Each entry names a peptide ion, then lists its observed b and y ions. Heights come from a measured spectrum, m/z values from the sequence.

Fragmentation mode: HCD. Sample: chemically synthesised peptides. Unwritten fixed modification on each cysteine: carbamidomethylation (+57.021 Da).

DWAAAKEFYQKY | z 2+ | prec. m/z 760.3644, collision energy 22
1. 182.081 = 8 y1
2. 302.114 = 79 b2
3. 310.176 = 99 y2
4. 373.151 = 71 b3
5. 438.235 = 21 y3
6. 444.188 = 42 b4
7. 515.225 = 34 b5
8. 541.751 = 2 b9²⁺
9. 574.293 = 16 y9²⁺
10. 601.298 = 21 y4
11. 605.780 = 8 b10²⁺
12. 609.811 = 63 y10²⁺
13. 643.320 = 6 b6
14. 669.828 = 46 b11²⁺
15. 702.851 = 100 y11²⁺
16. 748.366 = 18 y5
17. 772.362 = 18 b7
18. 877.409 = 21 y6
19. 919.431 = 22 b8
20. 1005.504 = 19 y7
21. 1076.541 = 26 y8
22. 1082.494 = 21 b9
23. 1147.578 = 18 y9
24. 1210.553 = 46 b10
25. 1218.615 = 12 y10

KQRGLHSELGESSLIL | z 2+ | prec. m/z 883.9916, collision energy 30
1. 245.186 = 7 y2
2. 413.262 = 4 b3
3. 468.754 = 4 b8²⁺
4. 525.296 = 8 b9²⁺
5. 553.807 = 3 b10²⁺
6. 583.367 = 5 b5
7. 618.328 = 22 b11²⁺
8. 661.844 = 17 b12²⁺
9. 705.360 = 49 b13²⁺
10. 720.426 = 14 b6
11. 761.902 = 100 b14²⁺
12. 807.458 = 2 b7
13. 818.444 = 83 b15²⁺
14. 936.501 = 8 b8
15. 1049.585 = 7 b9
16. 1235.649 = 5 b11

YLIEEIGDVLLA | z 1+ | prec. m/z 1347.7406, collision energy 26
1. 277.155 = 9 b2
2. 390.239 = 10 b3
3. 519.281 = 16 b4
4. 587.340 = 4 y6
5. 648.324 = 49 b5
6. 700.424 = 4 y7
7. 761.408 = 34 b6
8. 818.429 = 11 b7
9. 829.467 = 5 y8
10. 933.456 = 55 b8
11. 1032.525 = 100 b9
12. 1145.609 = 38 b10
13. 1258.693 = 10 b11

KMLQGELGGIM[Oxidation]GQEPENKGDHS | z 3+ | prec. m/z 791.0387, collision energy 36
1. 243.109 = 37 y2
2. 260.143 = 7 b2
3. 358.136 = 5 y3
4. 373.227 = 10 b3
5. 415.157 = 22 y4
6. 442.199 = 39 y8²⁺
7. 457.742 = 5 b9²⁺
8. 501.285 = 10 b4
9. 543.252 = 22 y5
10. 558.307 = 2 b5
11. 587.802 = 2 b11²⁺
12. 599.260 = 7 y11²⁺
13. 616.312 = 2 b12²⁺
14. 657.295 = 24 y6
15. 672.778 = 5 y12²⁺
16. 687.349 = 20 b6
17. 786.338 = 15 y7
18. 800.433 = 12 b7
19. 857.455 = 7 b8
20. 883.390 = 100 y8
21. 907.405 = 5 y17²⁺
22. 914.476 = 49 b9
23. 1012.433 = 15 y9
24. 1027.560 = 34 b10
25. 1197.513 = 12 y11
26. 1231.617 = 2 b12

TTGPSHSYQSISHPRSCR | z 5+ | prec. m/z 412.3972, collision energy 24
1. 203.103 = 19 b2
2. 300.480 = 3 y7³⁺
3. 338.171 = 22 y5²⁺
4. 367.186 = 6 y9³⁺
5. 406.701 = 14 y6²⁺
6. 409.872 = 2 y10³⁺
7. 450.217 = 95 y7²⁺
8. 464.226 = 3 y11³⁺
9. 480.215 = 2 b9²⁺
10. 493.237 = 5 y12³⁺
11. 506.759 = 31 y8²⁺
12. 538.923 = 7 y13³⁺
13. 550.275 = 100 y9²⁺
14. 567.934 = 14 y14³⁺
15. 600.285 = 30 y15³⁺
16. 614.304 = 28 y10²⁺
17. 619.292 = 27 y16³⁺
18. 695.836 = 3 y11²⁺
19. 739.352 = 7 y12²⁺

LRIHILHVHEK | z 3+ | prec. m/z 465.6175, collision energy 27
1. 147.113 = 25 y1
2. 260.671 = 30 b4²⁺
3. 270.192 = 4 b2
4. 276.155 = 16 y2
5. 317.213 = 45 b5²⁺
6. 325.174 = 37 y5²⁺
7. 373.755 = 23 b6²⁺
8. 381.716 = 30 y6²⁺
9. 383.277 = 2 b3
10. 413.214 = 32 y3
11. 438.259 = 19 y7²⁺
12. 442.285 = 39 b7²⁺
13. 491.819 = 15 b8²⁺
14. 506.788 = 2 y8²⁺
15. 512.283 = 29 y4
16. 520.335 = 100 b4
17. 560.349 = 28 b9²⁺
18. 563.330 = 3 y9²⁺
19. 624.870 = 34 b10²⁺
20. 633.419 = 32 b5
21. 649.342 = 48 y5
22. 746.504 = 21 b6
23. 762.426 = 24 y6
24. 875.510 = 3 y7
25. 883.562 = 4 b7
26. 982.631 = 13 b8

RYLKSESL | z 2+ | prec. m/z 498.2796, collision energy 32
1. 132.102 = 36 y1
2. 219.134 = 94 y2
3. 320.172 = 12 b2
4. 324.695 = 24 b5²⁺
5. 348.177 = 2 y3
6. 389.216 = 49 b6²⁺
7. 432.732 = 57 b7²⁺
8. 433.256 = 85 b3
9. 435.209 = 2 y4
10. 561.351 = 100 b4
11. 563.304 = 11 y5
12. 648.383 = 37 b5
13. 676.388 = 4 y6
14. 777.425 = 73 b6
15. 839.451 = 3 y7
16. 864.457 = 12 b7

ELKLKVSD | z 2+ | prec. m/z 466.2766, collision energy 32
1. 134.045 = 27 y1
2. 221.077 = 100 y2
3. 243.134 = 21 b2
4. 320.145 = 11 y3
5. 345.213 = 26 y6²⁺
6. 356.242 = 1 b6²⁺
7. 371.229 = 4 b3
8. 399.758 = 16 b7²⁺
9. 401.755 = 19 y7²⁺
10. 448.240 = 37 y4
11. 484.313 = 11 b4
12. 561.324 = 53 y5
13. 612.408 = 2 b5
14. 689.419 = 52 y6
15. 711.476 = 6 b6
16. 798.508 = 2 b7
17. 802.503 = 2 y7